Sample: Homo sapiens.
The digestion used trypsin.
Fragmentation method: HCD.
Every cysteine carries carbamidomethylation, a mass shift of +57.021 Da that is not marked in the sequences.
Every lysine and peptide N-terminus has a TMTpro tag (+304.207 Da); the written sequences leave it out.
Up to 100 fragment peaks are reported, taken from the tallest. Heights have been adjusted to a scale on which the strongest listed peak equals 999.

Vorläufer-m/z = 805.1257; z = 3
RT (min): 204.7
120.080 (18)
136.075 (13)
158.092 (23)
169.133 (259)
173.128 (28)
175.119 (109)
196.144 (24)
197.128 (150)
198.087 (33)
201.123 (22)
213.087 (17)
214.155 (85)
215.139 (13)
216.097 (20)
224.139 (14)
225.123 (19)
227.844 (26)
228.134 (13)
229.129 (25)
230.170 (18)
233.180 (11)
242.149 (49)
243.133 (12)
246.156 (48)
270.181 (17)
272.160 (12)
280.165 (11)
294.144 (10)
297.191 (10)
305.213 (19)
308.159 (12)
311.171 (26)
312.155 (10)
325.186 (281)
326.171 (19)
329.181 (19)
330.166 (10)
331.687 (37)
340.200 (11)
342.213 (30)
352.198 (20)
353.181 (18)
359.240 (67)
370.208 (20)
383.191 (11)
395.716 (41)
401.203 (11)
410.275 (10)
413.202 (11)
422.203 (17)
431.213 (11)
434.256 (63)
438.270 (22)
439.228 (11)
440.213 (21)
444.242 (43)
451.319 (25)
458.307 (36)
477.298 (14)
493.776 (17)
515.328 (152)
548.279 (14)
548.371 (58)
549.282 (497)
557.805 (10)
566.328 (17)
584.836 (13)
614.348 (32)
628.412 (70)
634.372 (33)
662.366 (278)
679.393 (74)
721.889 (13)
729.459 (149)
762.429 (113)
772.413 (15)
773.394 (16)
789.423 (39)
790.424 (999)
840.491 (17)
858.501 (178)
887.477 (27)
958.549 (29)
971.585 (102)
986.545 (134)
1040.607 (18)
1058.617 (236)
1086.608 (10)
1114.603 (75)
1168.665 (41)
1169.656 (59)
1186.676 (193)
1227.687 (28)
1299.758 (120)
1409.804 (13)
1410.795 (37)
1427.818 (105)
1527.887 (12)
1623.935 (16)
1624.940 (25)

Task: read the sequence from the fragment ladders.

Given a precursor m/z of 805.1257 and a charge of 3+, the neutral mass equals 2412.355 Da.

Here is the y series, read from the C-terminus and starting from water plus a proton (19.018):
y1 175.119: +156.101 = R
y2 246.156: +71.037 = A
y3 359.240: +113.084 = L/I
y4 458.307: +99.067 = V
y5 515.328: +57.021 = G
y6 628.412: +113.084 = L/I
y7 729.459: +101.047 = T
y8 858.501: +129.042 = E
y9 971.585: +113.084 = L/I
y10 1058.617: +87.032 = S
y11 1186.676: +128.059 = Q
y12 1299.758: +113.082 = L/I
y13 1427.818: +128.060 = Q
y15 1623.935: +196.117 = tentatively P + V, order unknown
The last y ion falls 789.43 short of MH+, which corresponds to a gap of unknown composition

The b ions, taken from the N-terminus, build up from a proton (1.007):
b1 434.256: +433.249 = E with the terminal +304.21
b2 549.282: +115.026 = D
b3 662.366: +113.084 = L/I
b4 790.424: +128.058 = Q
b5 887.477: +97.053 = P
b6 986.545: +99.068 = V
b7 1114.603: +128.058 = Q
b8 1227.687: +113.084 = L/I

EDLQPVQIQSLETLGVLAR is the matched peptide, and its calculated mass is 2412.355 Da. The masses do not tell L from I, so that choice is not read from the ladders.

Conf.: 0.99
Matched peaks: y1-NH3 (158.092), int(PV-CO) (169.133), int(SL-CO) (173.128), y1 (175.119), int(PV) (197.128), int(QS-H2O) (198.087), int(SL) (201.123), int(LQ-CO) (214.155), int(TL) (215.139), int(QS) (216.097), int(LE-H2O) (225.123), int(VQ) (228.134), y2-NH3 (229.129), int(LQ) (242.149), int(LE) (243.133), y2 (246.156), int(LGV) (270.181), int(TLG) (272.160), tag ion (305.213), int(IQS-H2O) (311.171), int(SLE-H2O) (312.155), int(QPV) (325.186), int(IQS) (329.181), int(SLE) (330.166), y3-NH3 (342.213), y3 (359.240), int(QIQ) (370.208), int(ETLG) (401.203), int(SLET) (431.213), b1 (434.256), int(LQPV) (438.270), y4 (458.307), y5 (515.328), b2 (549.282), int(PVQIQ) (566.328), y11-H2O^2 (584.836), y6 (628.412), a3 (634.372), b3 (662.366), y7 (729.459), a4 (762.429), b4-H2O (772.413), b4-NH3 (773.394), b4 (790.424), y8-H2O (840.491), y8 (858.501), b5 (887.477), a6 (958.549), y9 (971.585), b6 (986.545), y10-H2O (1040.607), y10 (1058.617), a7 (1086.608), b7 (1114.603), y11-H2O (1168.665), y11-NH3 (1169.656), y11 (1186.676), b8 (1227.687), y12 (1299.758), y13-H2O (1409.804), y13-NH3 (1410.795), y13 (1427.818), y15 (1623.935), y15 isotope (1624.940)